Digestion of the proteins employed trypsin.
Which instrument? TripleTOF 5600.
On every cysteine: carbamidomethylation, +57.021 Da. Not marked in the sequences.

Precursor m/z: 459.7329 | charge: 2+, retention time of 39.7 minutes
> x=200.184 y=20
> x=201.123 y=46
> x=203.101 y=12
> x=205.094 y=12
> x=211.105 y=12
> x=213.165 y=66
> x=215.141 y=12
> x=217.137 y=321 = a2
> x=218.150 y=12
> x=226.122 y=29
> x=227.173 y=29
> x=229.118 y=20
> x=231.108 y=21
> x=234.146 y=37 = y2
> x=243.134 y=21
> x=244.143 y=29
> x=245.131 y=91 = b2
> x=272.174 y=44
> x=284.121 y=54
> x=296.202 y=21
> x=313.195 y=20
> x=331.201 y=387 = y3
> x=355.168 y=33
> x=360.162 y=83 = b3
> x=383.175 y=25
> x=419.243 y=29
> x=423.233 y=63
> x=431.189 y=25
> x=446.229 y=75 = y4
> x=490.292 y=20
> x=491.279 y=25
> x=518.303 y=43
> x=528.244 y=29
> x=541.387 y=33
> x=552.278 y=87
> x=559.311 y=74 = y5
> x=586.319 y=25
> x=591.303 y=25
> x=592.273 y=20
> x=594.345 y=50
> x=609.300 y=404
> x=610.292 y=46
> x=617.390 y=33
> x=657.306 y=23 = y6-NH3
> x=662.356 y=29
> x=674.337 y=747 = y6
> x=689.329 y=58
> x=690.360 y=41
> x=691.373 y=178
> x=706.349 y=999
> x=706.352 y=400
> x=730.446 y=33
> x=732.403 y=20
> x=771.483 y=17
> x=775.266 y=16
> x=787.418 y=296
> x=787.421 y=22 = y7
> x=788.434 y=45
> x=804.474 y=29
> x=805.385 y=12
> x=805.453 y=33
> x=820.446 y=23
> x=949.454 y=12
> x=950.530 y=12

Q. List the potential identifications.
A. MLDIDPSK, probability 0.99

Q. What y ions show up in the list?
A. y2, y3, y4, y5, y6 and y7.

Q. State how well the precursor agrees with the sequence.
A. m/z calculated: 459.7337. Resulting error: -1.7 ppm.